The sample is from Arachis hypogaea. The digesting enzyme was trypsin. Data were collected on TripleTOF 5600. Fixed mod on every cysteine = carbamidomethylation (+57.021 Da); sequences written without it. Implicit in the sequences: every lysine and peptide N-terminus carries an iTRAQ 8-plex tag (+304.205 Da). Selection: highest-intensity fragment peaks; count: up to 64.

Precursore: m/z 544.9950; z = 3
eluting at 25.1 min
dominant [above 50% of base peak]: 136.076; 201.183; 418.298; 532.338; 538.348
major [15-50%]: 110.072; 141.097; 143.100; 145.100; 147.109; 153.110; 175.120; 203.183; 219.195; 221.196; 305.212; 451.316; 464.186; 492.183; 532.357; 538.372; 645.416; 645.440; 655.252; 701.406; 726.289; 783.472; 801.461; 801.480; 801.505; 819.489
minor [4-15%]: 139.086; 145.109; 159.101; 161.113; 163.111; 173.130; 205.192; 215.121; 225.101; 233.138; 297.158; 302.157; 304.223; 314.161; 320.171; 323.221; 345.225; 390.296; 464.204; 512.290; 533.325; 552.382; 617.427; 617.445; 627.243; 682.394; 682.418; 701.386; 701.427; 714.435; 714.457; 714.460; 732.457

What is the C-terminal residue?
K = lysine.

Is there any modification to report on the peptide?
No, there is none to report.

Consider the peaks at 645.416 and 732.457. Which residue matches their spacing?
A residue mass of 87.032, that of serine (S), matches the observed gap of 87.041.

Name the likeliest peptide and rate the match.
LNLSSIYSK
Estimated probability: 0.99

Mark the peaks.
532.338: b2, 136.076: immonium Y, 418.298: b1, 538.348: y2, 451.316: y1, 701.406: y3, 305.212: tag ion, 801.480: b5-H2O, 819.489: b5, 645.416: b3, 714.435: b4-H2O, 390.296: a1, 617.427: a3, 732.457: b4

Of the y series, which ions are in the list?
y1, y2 and y3.

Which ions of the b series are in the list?
b1, b2, b3, b4 and b5.

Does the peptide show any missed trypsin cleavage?
Count: 0.

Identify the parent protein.
DUF7903 domain-containing protein (Ahy_B01g051671, A0A445AMH8), residues 61 to 69; it is shared, with other genes numbering 1.